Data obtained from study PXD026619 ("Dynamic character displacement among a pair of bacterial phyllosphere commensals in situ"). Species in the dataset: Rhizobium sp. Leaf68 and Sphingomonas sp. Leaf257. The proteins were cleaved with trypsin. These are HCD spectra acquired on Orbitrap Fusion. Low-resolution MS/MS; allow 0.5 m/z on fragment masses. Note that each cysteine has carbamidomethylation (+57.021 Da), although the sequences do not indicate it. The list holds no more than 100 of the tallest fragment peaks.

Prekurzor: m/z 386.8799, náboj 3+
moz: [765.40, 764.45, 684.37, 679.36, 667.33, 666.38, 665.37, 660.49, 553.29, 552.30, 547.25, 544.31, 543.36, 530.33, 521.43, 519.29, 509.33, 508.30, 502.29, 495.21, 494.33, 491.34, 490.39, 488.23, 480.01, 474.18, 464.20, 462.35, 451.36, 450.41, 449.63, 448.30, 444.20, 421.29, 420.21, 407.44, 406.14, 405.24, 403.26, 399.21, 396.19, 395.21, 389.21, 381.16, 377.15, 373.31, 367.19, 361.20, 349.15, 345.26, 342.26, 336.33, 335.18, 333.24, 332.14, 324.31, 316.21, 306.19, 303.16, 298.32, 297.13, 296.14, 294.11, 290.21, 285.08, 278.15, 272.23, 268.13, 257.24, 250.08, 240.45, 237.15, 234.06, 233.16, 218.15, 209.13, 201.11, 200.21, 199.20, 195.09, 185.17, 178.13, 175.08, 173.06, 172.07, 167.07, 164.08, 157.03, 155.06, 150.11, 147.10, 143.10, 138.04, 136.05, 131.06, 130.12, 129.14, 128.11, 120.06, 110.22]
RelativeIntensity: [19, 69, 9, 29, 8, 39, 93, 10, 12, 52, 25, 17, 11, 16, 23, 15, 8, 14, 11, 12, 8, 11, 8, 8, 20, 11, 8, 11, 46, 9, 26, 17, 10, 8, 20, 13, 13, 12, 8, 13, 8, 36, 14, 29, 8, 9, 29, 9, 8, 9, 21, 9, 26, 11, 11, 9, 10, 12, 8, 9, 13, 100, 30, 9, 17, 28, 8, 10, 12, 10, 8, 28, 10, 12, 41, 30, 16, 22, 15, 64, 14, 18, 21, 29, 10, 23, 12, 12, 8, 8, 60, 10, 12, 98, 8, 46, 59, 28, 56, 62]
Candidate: VTGHVLGNYAK
Reliability: very high
Runners-up: nothing close
PTMs: none
Bond coverage: 9 of 10
Source protein: Peptidyl-tRNA hydrolase (pth, A0ABU5LUA1)
Explained peaks: y1 (147.10) | y2 (218.15) | y4 (495.21) | y5 (552.30) | y6 (665.37) | y7 (764.45) | y8(2+) (451.36) | y9(2+) (480.01) | y10(2+) (530.33) | b4 (395.21) | b5 (494.33) | y1-H2O (129.14) | b4-H2O (377.15) | immonium H (110.22) | immonium Y (136.05) | b4 isotope (396.19) | y5 isotope (553.29) | y6 isotope (666.38) | y7 isotope (765.40)